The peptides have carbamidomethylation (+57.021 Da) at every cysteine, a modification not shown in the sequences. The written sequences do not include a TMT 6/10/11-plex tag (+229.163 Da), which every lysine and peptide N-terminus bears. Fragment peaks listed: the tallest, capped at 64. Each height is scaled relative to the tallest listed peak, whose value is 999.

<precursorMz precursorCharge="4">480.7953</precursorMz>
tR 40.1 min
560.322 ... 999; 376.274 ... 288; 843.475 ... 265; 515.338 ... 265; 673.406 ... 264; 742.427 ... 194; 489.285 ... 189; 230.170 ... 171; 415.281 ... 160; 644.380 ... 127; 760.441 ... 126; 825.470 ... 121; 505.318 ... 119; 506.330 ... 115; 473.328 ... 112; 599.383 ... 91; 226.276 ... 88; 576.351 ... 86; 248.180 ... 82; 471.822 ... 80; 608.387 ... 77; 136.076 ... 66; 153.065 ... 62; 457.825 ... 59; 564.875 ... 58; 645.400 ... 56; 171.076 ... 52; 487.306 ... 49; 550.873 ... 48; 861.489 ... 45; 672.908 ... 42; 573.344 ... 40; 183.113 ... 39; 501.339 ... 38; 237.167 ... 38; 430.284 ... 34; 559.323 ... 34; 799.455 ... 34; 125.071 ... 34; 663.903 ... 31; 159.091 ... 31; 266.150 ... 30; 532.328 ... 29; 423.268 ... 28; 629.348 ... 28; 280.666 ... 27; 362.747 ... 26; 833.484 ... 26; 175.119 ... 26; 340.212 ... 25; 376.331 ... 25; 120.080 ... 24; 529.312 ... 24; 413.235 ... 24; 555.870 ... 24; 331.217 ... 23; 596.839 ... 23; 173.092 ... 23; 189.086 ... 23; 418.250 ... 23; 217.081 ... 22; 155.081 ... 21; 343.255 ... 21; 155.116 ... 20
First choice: KIEISVSEAEK - confident, 99%
Molecular formula: C77[13C]12H153N16[15N]3O26
Monoisotopic mass: 1919.1548 Da
Intensity explained: 31%
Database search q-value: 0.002
Protein: Sorting nexin-4 (SNX4, O95219)
Protein's organism: Homo sapiens
Neutral mass: 1919.152 Da
Order taken from the database: K1-E3
Fragment assignments: 230.170 = whole tag, 376.274 = y1, 415.281 = b3++, 471.822 = b4++, 487.306 = y2-H2O, 505.318 = y2, 506.330 = b5-H2O++, 515.338 = b5++, 555.870 = b6-H2O++, 559.323 = y3-NH3, 564.875 = b6++, 576.351 = y3, 599.383 = b7-H2O++, 608.387 = b7++, 663.903 = b8-H2O++, 672.908 = b8++

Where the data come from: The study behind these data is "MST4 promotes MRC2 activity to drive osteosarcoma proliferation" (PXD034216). Derived from Homo sapiens. The sample: strain: SaOS-2; material: osteosarcoma cells; tmt mix: MST4 overexpression and empty vector control, three replicates each. enzyme=trypsin. MS instrument: Orbitrap Fusion | fragmentation: HCD.